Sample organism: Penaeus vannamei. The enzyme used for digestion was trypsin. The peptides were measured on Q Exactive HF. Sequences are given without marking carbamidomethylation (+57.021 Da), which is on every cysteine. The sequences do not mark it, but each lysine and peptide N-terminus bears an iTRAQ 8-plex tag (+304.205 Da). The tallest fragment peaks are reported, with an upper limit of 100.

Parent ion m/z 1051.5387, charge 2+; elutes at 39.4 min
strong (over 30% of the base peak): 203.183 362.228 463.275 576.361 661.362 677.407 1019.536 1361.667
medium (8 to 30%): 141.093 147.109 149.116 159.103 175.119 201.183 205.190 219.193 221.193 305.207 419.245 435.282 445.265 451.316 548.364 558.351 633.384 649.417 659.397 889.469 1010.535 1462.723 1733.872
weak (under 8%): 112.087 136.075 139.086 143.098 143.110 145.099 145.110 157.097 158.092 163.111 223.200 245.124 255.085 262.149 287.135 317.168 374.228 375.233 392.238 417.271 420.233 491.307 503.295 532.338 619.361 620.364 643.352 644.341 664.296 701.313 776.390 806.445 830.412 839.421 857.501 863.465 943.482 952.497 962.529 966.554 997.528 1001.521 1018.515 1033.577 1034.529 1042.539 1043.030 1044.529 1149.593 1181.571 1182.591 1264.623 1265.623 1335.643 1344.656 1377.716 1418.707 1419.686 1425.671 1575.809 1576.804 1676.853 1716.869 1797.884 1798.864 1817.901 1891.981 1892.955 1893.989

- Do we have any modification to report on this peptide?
  Yes, oxidation on M6.

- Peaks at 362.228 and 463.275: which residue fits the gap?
  The spacing of 101.047 matches threonine (T), whose residue mass is 101.048.

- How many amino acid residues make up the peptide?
  A total of 16 residues.

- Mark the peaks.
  {"175.119": "y1", "262.149": "y2", "375.233": "y3", "503.295": "y4", "661.362": "y6", "776.390": "y7", "889.469": "y8", "1018.515": "y9", "1181.571": "y10", "1425.671": "y12", "362.228": "b1", "463.275": "b2", "576.361": "b3", "677.407": "b4", "158.092": "y1-NH3", "245.124": "y2-NH3", "643.352": "y6-H2O", "644.341": "y6-NH3", "1361.667": "y12-CH4SO", "445.265": "b2-H2O", "558.351": "b3-H2O", "659.397": "b4-H2O", "857.501": "b6-CH4SO", "1377.716": "b10-CH4SO", "435.282": "a2", "548.364": "a3", "649.417": "a4", "1019.536": "precursor-CH4SO^2", "1042.539": "precursor-H2O^2", "1043.030": "precursor-NH3^2", "287.135": "internal GTQ", "112.087": "immonium R-NH3", "136.075": "immonium Y"}

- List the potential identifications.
  GTLTPM[Oxidation]YELDGTQLSR
Confidence: 99%
Competing matches: none

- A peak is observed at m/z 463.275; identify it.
  The peak at m/z 463.275 is the ion b2, which here means the first 2 residues (GT), charge 1+.

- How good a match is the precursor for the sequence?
  Using the theoretical m/z of 1051.5407, one obtains an error of -1.9 ppm.